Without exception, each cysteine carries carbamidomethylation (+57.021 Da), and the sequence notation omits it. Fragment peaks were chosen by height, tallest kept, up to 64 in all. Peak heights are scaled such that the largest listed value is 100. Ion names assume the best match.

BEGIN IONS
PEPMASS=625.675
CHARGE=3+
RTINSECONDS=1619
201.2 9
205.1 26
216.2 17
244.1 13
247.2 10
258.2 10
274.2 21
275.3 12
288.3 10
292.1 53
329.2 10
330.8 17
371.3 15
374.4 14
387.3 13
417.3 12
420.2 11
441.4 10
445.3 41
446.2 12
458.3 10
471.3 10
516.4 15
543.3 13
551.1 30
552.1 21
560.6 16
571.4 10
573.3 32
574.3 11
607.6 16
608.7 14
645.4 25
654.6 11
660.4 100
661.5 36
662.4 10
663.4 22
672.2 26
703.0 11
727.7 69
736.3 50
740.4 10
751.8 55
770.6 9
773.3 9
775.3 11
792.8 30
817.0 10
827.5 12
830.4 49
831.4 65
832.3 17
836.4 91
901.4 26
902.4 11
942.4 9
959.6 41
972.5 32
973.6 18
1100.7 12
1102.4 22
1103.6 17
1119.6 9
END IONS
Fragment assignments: y3 = 374.4, y4 = 445.3, y5 = 573.3, y6 = 660.4, y6^2 = 330.8, y7 = 773.3, y8 = 830.4, y9 = 901.4, y10 = 972.5, y11 = 1100.7, y11^2 = 551.1, y12^2 = 607.6, y13^2 = 672.2, y14^2 = 736.3, y15^2 = 792.8, y16^2 = 836.4, b2 = 205.1, b3 = 292.1, b7 = 775.3, b11 = 1102.4, b15^2 = 751.8, b3-H2O = 274.2, b4-H2O or y7^2 = 387.3, y4 13C = 446.2, y5 13C = 574.3, y6 13C = 661.5, y9 13C = 902.4, y10 13C = 973.6, b11 13C = 1103.6
Possible sequences:
#1 GFSLQELKAAGISQAQAR, probability 99%
Mods: none
Chemical formula: C81H135N25O26
Calculated monoisotopic mass: 1874.0010 Da
Share of listed intensity explained: 60%
Cleavages seen: 14 of 17
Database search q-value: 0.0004
Protein: Large ribosomal subunit protein eL13 (rpl-13, P91128)
Species: Caenorhabditis elegans
Measured neutral mass: 1874.003 Da

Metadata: Derived from Caenorhabditis elegans. The sample: strain: N2; genotype: wild type; material: whole worms; time: young adult; extract: amyloid enrichment (water-recovered, NaCl-precipitated insoluble fraction). The enzyme used for digestion was trypsin. Instrument: Orbitrap Fusion Lumos (fragmentation by HCD). Expect fragment mass errors of up to 0.5 m/z.